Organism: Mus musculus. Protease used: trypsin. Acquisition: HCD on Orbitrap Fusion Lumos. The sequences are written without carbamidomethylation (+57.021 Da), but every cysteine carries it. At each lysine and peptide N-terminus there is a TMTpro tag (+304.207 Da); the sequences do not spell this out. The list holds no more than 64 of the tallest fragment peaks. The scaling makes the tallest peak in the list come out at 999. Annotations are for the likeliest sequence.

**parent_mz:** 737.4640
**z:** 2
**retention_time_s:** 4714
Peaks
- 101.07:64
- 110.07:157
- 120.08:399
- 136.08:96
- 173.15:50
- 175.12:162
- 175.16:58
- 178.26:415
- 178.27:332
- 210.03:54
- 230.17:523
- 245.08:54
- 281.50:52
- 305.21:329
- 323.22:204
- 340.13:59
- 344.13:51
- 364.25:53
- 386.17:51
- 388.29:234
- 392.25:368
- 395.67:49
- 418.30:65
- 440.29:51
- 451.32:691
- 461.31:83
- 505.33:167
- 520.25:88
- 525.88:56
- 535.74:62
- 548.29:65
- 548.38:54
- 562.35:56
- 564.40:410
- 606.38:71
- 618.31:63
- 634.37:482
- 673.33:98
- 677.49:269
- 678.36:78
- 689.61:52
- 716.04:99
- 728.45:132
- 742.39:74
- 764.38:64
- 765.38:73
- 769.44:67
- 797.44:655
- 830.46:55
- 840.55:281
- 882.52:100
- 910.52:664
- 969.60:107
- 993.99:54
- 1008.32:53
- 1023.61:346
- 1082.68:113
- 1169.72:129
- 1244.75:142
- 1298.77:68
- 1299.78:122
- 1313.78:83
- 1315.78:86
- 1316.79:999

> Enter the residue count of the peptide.
A total of 7 residues.

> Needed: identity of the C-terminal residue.
K = lysine.

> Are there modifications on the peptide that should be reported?
No, there is none to report.

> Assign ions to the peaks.
451.32 = y1; 564.40 = y2; 677.49 = y3; 840.55 = y4; 969.60 = y5; 1082.68 = y6; 392.25 = b1; 505.33 = b2; 634.37 = b3; 797.44 = b4; 910.52 = b5; 1023.61 = b6; 364.25 = a1; 606.38 = a3; 769.44 = a4; 728.45 = parent-H2O++; 136.08 = Imm-Y; 305.21 = tag ion

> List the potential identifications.
SLEYLLK
Confidence: 99%

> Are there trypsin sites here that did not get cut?
None present.

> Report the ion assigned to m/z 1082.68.
Identity of m/z 1082.68: y6 - the last 6 residues (LEYLLK), charge 1+.